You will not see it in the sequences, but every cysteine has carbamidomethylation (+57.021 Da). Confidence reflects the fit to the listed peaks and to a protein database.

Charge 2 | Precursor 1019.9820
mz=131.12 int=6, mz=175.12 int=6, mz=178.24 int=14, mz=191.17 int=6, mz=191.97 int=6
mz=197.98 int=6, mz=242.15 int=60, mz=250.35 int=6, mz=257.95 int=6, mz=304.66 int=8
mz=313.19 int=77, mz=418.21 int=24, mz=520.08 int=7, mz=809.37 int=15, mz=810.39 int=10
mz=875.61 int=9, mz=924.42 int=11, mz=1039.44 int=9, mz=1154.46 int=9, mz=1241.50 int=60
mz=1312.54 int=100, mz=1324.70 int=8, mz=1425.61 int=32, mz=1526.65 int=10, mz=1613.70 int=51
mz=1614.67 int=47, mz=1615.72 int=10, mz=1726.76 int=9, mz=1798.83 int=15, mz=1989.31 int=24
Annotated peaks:
y1	175.12
y3	418.21
y6	809.37
y7	924.42
y8	1039.44
y9	1154.46
y10	1241.50
y11	1312.54
y12	1425.61
y13	1526.65
y14	1613.70
y15	1726.76
b2	242.15
b3	313.19
Best candidate: LQAISTLASDDDYLDENR - confident
Mods: none
Elemental formula: C85H135N23O35
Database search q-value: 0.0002
Protein: Serine/threonine-protein kinase TOR (LOC113507623, A0A7E5WZH8)
Precursor neutral mass: 2037.949 Da

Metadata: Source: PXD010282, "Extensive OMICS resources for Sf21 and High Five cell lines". Species listed for the study: Spodoptera frugiperda and Trichoplusia ni. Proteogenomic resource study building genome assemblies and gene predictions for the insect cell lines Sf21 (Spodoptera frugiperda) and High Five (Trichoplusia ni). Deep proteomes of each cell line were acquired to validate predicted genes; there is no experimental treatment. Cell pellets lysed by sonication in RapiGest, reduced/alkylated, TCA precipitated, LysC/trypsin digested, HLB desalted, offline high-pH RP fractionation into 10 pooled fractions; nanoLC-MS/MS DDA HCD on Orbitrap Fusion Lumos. Recorded for this sample: strain: High Five; material: cells; extract: tryptic peptides, high pH reversed-phase prefractionated; method: MaxQuant Andromeda peak list, HCD FTMS. Enzyme used for proteolysis: trypsin. Charge deconvolution was applied to those fragments whose charge was readable.